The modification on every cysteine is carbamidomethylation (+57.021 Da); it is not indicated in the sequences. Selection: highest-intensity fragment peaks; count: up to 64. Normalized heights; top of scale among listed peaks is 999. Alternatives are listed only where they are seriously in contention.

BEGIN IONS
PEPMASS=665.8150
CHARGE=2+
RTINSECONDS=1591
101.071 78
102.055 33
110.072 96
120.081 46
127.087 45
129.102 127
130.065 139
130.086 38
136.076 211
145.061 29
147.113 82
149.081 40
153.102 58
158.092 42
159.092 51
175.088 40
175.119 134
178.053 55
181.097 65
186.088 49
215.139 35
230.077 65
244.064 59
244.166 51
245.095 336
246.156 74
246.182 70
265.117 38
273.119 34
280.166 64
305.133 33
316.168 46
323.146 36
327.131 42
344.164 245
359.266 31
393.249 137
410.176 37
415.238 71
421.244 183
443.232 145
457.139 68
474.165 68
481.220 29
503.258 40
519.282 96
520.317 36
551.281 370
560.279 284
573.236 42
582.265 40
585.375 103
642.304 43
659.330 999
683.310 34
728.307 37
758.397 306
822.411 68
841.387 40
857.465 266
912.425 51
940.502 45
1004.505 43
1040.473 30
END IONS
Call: DNPM(+15.99)VVPLCNR
Conf.: very high
Next best: n/a
PTMs: oxidation on M4; Elemental formula: C54H91N17O18S2; Calculated monoisotopic mass: 1329.6169 Da; Matched intensity: 47%; Cleavages seen: 6 of 10; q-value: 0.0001; From protein: Valine--tRNA ligase (Vars1, Q9Z1Q9); Protein positions: 654-664; Order not fixed by the main ion series: D1-N2, P7-N10
Fragment assignments:
175.119,y1
659.330,y5
758.397,y6
857.465,y7
1004.505,y8
551.281,y9++
230.077,b2
327.131,b3
474.165,b4
573.236,b5
158.092,y1-NH3
642.304,y5-NH3
940.502,y8-CH4SO
519.282,y9-CH4SO++
457.139,b4-NH3
344.164,internal PM(+15.99)V
443.232,internal PM(+15.99)VV

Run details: The material is from Mus musculus. Sample conditions: strain: B16F10; material: cells; genotype: stable expression of TurboID-MFN2; extract: streptavidin pull-down of biotinylated proteins. Digestion of the proteins employed trypsin. Data were collected with HCD fragmentation on Q Exactive.